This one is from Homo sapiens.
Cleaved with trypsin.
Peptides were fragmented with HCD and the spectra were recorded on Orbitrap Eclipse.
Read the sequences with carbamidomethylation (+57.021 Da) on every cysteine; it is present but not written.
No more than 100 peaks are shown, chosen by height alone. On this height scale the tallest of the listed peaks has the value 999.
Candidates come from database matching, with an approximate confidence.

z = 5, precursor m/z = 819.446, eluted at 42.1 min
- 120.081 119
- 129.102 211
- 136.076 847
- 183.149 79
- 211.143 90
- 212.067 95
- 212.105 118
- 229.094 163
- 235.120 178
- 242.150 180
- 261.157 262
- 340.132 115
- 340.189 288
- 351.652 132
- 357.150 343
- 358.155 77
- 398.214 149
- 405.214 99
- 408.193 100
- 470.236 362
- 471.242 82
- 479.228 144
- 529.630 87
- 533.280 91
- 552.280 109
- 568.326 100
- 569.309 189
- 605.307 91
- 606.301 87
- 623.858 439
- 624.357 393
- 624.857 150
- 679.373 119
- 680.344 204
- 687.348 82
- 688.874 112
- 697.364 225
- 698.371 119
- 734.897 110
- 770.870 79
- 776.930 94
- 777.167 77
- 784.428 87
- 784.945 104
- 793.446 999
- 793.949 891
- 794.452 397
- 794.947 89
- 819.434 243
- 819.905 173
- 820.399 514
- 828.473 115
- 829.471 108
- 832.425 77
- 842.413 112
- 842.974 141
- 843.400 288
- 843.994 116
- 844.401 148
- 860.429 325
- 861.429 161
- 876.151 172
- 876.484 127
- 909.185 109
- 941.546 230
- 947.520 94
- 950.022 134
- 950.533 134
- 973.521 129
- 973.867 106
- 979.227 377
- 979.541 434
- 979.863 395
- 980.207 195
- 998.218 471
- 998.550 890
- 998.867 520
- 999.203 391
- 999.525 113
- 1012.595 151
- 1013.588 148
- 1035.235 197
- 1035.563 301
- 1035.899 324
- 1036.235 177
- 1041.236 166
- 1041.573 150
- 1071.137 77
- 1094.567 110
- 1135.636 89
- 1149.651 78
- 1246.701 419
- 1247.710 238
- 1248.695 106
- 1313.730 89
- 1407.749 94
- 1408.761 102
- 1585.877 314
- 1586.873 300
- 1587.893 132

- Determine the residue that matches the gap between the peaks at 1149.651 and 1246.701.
  Spacing 97.050 -> proline (P), residue mass 97.053.

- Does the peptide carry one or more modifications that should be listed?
  No, none.

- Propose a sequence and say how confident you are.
  NNQLVAGYLQGPNVNLEEKIDVVPIEPHALFLGIHGGK (high, 99%)

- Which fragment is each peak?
  793.446 = y15++ | 793.949 = y15++ M+1 | 998.550 = y28+++ M+1 | 136.076 = imm(Y) | 998.218 = y28+++ | 623.858 = y12++ | 1246.701 = y12 | 794.452 = y15++ M+2 | 624.357 = y12++ M+1 | 470.236 = b4 | 357.150 = b3 | 860.429 = b8 | 1585.877 = y15 | 1586.873 = y15 M+1 | 843.400 = b8-NH3 | 340.189 = PIE internal | 261.157 = y3 | 1247.710 = y12 M+1 | 941.546 = y9 | 697.364 = b7 | 129.102 = y1-H2O | 680.344 = b7-NH3 | 569.309 = b5 | 242.150 = QL internal | 235.120 = PH internal | 229.094 = b2 | 861.429 = b8 M+1 | 1012.595 = y10 | 624.857 = y12++ M+2 | 398.214 = y4 | 844.401 = b8-NH3 M+1 | 842.974 = y16++ | 950.533 = y18++ M+1 | 950.022 = y18++ | 973.521 = b9 | 120.081 = imm(F) | 698.371 = b7 M+1 | 679.373 = y13-H2O++ | 212.105 = PN internal | 340.132 = b3-NH3 | 828.473 = y8 | 842.413 = b8-H2O | 552.280 = b5-NH3 | 829.471 = y8 M+1 | 784.945 = y15-NH3++ | 568.326 = y6 | 405.214 = YLQ internal | 212.067 = b2-NH3 | 211.143 = PI internal | 794.947 = y15++ M+3 | 784.428 = y15-H2O++ | 471.242 = b4 M+1 | 183.149 = PI-CO internal | 1149.651 = y11 | 358.155 = b3 M+1